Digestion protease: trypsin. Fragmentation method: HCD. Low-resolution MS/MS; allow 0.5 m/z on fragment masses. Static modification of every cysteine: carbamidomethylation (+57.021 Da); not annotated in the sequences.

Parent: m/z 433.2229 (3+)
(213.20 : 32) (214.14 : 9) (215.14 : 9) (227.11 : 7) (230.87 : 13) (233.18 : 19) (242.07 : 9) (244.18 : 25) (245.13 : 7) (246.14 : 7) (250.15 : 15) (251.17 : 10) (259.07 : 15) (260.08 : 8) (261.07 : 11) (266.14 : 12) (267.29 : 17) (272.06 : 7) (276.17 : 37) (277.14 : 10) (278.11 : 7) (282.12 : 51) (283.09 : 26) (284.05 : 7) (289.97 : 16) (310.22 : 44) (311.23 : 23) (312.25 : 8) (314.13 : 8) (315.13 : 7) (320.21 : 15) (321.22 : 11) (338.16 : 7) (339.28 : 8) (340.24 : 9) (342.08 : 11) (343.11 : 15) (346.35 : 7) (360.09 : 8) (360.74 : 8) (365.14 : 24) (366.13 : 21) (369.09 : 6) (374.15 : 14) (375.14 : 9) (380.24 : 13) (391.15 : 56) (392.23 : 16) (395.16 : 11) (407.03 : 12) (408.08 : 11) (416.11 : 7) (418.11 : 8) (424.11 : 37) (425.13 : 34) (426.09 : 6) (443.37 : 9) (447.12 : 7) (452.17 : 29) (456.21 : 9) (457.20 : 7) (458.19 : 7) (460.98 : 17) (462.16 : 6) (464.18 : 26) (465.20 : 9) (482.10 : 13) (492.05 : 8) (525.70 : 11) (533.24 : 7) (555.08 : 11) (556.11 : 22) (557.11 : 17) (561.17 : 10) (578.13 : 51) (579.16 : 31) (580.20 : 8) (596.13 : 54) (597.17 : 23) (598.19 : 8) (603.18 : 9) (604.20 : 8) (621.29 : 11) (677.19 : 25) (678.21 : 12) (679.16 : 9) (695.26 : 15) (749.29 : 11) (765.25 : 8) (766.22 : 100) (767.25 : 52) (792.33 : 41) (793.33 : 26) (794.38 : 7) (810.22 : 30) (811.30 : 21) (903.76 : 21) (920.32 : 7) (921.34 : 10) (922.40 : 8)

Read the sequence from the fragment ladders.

The 3+ precursor at m/z 433.2229 corresponds to a neutral mass of 1296.647 Da.

y series, C-terminal residue first, counted from water plus a proton (19.018):
y2 338.16: +319.14 = perhaps R + Y (order unknown)
y3 395.16: +57.00 = G
y4 482.10: +86.94 = S
y5 596.13: +114.03 = N
y6 695.26: +99.13 = V
y7 810.22: +114.96 = D
From the last y ion up to MH+: 487.43 = unidentified residues

b ladder (N-terminus first), start = proton (1.007):
b2 213.20: +212.19 = perhaps D + P, or L/I + V (order unknown)
b3 360.09: +146.89 = F
b5 603.18: +243.09 = perhaps D + K/Q, or E + N, or G + W, or R + S (order unknown)

Across the two ladders, b 360.09 to the complement of y 810.22: 128.35 = K/Q

Partial sequence: {212.19}F(K/Q)DVNSG{319.14}.

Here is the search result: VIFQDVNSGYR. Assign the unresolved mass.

212.19: VI, 212.152 by calculation
319.14: YR, 319.164 by calculation
The peptide's calculated mass is 1296.646 Da.

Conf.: 0.99
Annotation:
y(2): 338.16
y(3): 395.16
y(4): 482.10
y(5): 596.13
y(6): 695.26
y(7): 810.22
b(2): 213.20
b(3): 360.09
b(5): 603.18
b(8)++: 452.17
y(8)-H2O: 920.32
b(3)-H2O: 342.08
y(5) iso1: 597.17